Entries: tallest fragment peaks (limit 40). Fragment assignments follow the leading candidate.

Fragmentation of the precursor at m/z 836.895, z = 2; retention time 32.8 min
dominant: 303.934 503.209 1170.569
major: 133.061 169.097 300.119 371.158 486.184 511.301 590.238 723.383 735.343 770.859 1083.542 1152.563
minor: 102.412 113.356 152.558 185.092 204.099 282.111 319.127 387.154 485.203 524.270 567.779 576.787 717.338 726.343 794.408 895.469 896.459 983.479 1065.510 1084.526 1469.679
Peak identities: 133.061 y(1); 204.099 y(2); 319.127 y(3); 503.209 y(5); 590.238 y(6); 169.097 b(2); 511.301 b(5); 723.383 b(7); 794.408 b(8); 895.469 b(9); 1083.542 b(11); 1170.569 b(12); 1469.679 b(15); 735.343 b(15)^2; 770.859 b(16)^2; 485.203 y(5)-18; 486.184 y(5)-17; 1152.563 b(12)-18; 576.787 b(12)-18^2; 726.343 b(15)-18^2; 185.092 internal SP; 300.119 internal PSD; 371.158 internal PSDA; 387.154 internal SPSD
Candidates, best first:
  APVSRPDATSTSPSDAN | 0.99
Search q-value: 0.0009
Precursor neutral mass: 1671.775 Da
Specificity: one end was not made by the enzyme
Residues whose order the peaks leave open: A1-P2, V3-R5, P6-D7, S10-T11, P13-S14

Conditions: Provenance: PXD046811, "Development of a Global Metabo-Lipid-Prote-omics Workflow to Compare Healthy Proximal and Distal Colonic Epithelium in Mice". Biological source: Mus musculus. Experimental condition: genotype: wild type; health: healthy. The peptides result from digestion with trypsin. The measurements used Q Exactive HF-X as the mass spectrometer and HCD for fragmentation.